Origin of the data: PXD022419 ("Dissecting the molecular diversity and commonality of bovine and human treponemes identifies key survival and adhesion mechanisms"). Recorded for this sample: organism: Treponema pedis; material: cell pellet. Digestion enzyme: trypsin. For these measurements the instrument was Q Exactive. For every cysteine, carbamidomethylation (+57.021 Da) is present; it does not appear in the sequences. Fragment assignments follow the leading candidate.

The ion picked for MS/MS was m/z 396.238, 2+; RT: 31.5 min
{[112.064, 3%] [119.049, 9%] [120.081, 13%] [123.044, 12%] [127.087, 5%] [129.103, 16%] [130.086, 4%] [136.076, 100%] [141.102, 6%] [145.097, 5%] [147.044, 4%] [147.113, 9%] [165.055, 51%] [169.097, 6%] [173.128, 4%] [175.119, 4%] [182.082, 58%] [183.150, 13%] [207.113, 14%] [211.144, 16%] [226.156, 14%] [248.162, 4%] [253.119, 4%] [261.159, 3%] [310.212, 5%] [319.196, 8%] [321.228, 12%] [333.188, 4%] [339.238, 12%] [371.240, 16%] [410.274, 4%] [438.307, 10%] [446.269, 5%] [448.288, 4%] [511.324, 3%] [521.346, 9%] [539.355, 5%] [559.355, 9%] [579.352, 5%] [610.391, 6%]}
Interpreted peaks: y1 182.082 | y2 253.119 | b2 226.156 | b3 339.238 | b4 438.307 | b5 539.355 | b6 610.391 | b3-H2O 321.228 | b4-NH3 2+ 211.144 | b5-H2O 521.346 | internal-PIV 310.212 | imm(Y) 136.076
Top hit: KPIVTAY (0.95)
Modifications: none
Molecular formula: C38H62N8O10
Monoisotopic mass: 790.4589 Da
Intensity explained: 51%
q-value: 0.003
Protein: Coenzyme A disulfide reductase (TPE_2679, S6A585)
Residues: 556-562
Termini: one end was not made by the enzyme